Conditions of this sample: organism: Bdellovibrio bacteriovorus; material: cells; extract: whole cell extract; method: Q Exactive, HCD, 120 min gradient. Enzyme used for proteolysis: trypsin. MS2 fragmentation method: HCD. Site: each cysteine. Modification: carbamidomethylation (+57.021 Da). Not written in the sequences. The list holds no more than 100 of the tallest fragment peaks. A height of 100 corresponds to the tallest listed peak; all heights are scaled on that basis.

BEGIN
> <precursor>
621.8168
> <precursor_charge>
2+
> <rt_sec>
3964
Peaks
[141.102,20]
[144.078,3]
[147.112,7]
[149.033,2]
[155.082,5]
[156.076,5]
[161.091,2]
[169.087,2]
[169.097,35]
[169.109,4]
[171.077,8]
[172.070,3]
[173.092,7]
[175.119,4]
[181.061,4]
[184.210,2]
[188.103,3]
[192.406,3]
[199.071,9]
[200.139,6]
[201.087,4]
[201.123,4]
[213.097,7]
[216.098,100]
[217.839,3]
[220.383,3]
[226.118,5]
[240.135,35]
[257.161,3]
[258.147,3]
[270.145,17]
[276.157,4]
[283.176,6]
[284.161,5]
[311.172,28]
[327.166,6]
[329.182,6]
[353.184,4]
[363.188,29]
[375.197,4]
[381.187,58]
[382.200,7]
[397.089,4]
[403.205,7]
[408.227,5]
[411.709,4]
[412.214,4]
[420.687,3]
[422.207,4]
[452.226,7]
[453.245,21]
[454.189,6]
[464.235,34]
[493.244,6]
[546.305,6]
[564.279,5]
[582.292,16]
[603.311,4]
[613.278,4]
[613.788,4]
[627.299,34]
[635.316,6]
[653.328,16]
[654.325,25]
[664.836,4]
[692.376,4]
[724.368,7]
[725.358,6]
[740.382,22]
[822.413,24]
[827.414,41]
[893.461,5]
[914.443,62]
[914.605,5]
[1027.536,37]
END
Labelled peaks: 147.112: y(1), 276.157: y(2), 363.188: y(3), 464.235: y(4), 627.299: y(5), 740.382: y(6), 827.414: y(7), 914.443: y(8), 1027.536: y(9), 216.098: b(2), 329.182: b(3), 258.147: y(2)-H2O, 199.071: b(2)-NH3, 311.172: b(3)-H2O, 188.103: a(2), 201.123: internal LS
Leading candidate: TNLSSLYTSEK (confidence 99%)
Molecular formula: C53H87N13O21 | Bonds covered: 9 of 10 | Taxon: Bdellovibrio bacteriovorus